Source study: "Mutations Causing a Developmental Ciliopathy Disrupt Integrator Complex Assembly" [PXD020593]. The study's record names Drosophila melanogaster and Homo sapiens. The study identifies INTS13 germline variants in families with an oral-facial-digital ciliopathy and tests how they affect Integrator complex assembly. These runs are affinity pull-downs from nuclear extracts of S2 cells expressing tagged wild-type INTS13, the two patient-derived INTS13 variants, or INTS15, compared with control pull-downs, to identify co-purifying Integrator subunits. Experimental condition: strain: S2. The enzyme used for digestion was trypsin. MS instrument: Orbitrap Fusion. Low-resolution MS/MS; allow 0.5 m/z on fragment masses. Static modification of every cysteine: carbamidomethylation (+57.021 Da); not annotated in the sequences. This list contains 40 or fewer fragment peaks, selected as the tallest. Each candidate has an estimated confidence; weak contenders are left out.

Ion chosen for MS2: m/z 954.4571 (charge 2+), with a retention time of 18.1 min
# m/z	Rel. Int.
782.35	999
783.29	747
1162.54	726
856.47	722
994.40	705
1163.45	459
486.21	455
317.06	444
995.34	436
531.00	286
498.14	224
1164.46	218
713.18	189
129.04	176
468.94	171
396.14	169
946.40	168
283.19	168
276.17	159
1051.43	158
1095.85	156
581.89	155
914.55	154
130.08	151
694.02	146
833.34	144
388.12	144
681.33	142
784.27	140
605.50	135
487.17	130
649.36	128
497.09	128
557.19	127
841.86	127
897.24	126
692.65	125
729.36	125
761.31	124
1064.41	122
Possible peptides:
* SNDVDTNPAPDPQAPITR - firm, 99%
Mods: none
Chemical formula: C79H126N24O31
Mass error: -1.3 ppm
Bond coverage: 8 of 17
Measured neutral mass: 1906.900 Da
Order taken from the database: S1-D3, V4-D5, T6-N7, P8-A9, P10-D11, P12-Q13, P15-I16, T17-R18
Ion assignments: y2 (276.17), y4 (486.21), y5 (557.19), y7 (782.35), y9 (994.40), y11 (1162.54), y11++ (581.89), b3 (317.06), b5 (531.00), b9-NH3 (897.24), a4 (388.12), parent-NH3++ (946.40), y4 isotope (487.17), y9 isotope (995.34), y11 isotope (1163.45)